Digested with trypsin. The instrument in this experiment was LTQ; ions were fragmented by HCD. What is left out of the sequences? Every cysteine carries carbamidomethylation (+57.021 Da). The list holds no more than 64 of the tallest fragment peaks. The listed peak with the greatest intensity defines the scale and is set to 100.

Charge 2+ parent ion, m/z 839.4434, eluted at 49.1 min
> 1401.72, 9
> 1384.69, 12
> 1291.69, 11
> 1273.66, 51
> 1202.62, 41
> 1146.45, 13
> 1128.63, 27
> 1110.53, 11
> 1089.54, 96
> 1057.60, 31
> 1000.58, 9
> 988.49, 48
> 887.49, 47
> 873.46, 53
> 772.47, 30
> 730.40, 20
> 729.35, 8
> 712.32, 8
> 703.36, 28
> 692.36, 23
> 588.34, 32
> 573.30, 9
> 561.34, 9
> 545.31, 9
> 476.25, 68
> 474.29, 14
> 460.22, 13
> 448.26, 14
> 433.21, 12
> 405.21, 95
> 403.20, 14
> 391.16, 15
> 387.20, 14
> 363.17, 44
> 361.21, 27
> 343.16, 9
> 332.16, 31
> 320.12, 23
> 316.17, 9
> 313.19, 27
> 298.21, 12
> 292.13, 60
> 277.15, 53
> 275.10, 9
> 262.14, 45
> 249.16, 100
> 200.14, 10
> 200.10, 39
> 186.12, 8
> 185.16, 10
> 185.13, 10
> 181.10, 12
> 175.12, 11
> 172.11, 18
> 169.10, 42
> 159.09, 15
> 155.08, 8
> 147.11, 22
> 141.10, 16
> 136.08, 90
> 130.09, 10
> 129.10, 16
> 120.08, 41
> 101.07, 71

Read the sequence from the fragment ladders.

The precursor's neutral mass is 1676.872 Da, given m/z 839.4434 and charge 2+.

The y series goes from the C-terminus, and its starting value is water plus a proton (19.018):
y1 147.11: +128.09 = K
y2 262.14: +115.03 = D
y3 361.21: +99.07 = V
y4 474.29: +113.08 = L/I
y5 588.34: +114.05 = N
y6 703.36: +115.02 = D
y8 873.46: +170.10 = a mass that would fit A + V, or G + L/I
y9 988.49: +115.03 = D
y10 1089.54: +101.05 = T
y11 1202.62: +113.08 = L/I
y12 1273.66: +71.04 = A
y13 1401.72: +128.06 = Q
End of the y ladder to MH+: 276.16 = a mass that would fit L/I + Y

Beginning at a proton (1.007), read the b ions from the N-terminus:
b2 277.15: +276.14 = a mass that would fit L/I + Y
b3 405.21: +128.06 = Q
b4 476.25: +71.04 = A

The steps fix (276.14 Da)QALTD(170.10 Da)DNLVDK, where a mass stands for residues that they leave open. L is written for L/I.

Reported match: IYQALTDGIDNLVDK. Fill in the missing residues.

276.14: IY, 276.147 by calculation
170.10: GI, 170.106 by calculation
Calculated mass 1676.862 Da; observed 1676.872 Da.

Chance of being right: 0.99
Peak annotations: 147.11 is y1, 262.14 is y2, 361.21 is y3, 474.29 is y4, 588.34 is y5, 703.36 is y6, 873.46 is y8, 988.49 is y9, 1089.54 is y10, 1202.62 is y11, 1273.66 is y12, 1401.72 is y13, 277.15 is b2, 405.21 is b3, 476.25 is b4, 129.10 is y1-H2O, 130.09 is y1-NH3, 1384.69 is y13-NH3, 692.36 is y13-H2O++, 387.20 is b3-H2O, 249.16 is a2, 448.26 is a4, 172.11 is int(QA-CO), 185.13 is int(AL), 200.10 is int(QA), 292.13 is int(YQ), 313.19 is int(QAL), 343.16 is int(IDN), 363.17 is int(YQA), 101.07 is imm. Q, 136.08 is imm. Y